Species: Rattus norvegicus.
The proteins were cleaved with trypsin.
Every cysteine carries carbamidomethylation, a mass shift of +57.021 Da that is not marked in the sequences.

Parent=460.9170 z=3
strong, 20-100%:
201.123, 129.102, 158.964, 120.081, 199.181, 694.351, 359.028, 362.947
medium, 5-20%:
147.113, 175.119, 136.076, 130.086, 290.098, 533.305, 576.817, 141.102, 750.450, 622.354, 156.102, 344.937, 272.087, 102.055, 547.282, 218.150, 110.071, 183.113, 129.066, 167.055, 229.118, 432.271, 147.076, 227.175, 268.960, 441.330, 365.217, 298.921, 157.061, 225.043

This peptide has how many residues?
Length: 12 residues.

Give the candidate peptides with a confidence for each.
DLSSDIKEKFAK [0.99]

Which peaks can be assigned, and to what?
* 102.055 = imm E
* 120.081 = imm F
* 129.102 = y1-18
* 130.086 = y1-17
* 147.113 = y1
* 183.113 = y3^2+
* 201.123 = a2
* 218.150 = y2
* 229.118 = b2
* 272.087 = int. SSD-18
* 290.098 = int. SSD
* 365.217 = y3
* 432.271 = y7^2+
* 533.305 = y9^2+
* 576.817 = y10^2+
* 622.354 = y5
* 750.450 = y6

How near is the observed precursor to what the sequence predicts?
m/z calculated: 460.9172. Resulting error: -0.3 ppm.

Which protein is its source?
Major urinary protein (P02761), residues 144 to 155; number of other genes with the same peptide: 12.

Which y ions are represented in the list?
y1, y2, y3, y5, y6, y7, y9 and y10.

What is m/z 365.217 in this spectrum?
At m/z 365.217 the ion is y3, which denotes the last 3 residues (FAK), charge 1+.